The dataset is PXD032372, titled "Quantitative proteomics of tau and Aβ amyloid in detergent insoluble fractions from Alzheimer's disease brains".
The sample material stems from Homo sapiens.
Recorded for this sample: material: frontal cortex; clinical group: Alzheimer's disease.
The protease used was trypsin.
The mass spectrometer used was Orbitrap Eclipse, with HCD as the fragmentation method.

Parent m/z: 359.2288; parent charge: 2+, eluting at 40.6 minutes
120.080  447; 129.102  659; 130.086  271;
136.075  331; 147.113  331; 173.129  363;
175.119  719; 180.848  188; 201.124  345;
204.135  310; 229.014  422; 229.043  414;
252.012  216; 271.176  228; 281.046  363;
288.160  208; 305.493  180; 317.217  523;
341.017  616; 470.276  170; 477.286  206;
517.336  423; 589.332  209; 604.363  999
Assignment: LSSLLGK
Confidence: 0.50
Other contenders: LSSILGK (prob. 0.50)
Leucine and isoleucine cannot be told apart here.
Measured neutral mass: 716.443 Da
Peak identities (first sequence):
147.11  y1
204.14  y2
317.22  y3
517.34  y5
604.36  y6
201.12  b2
288.16  b3
129.10  y1-H2O
130.09  y1-NH3
173.13  a2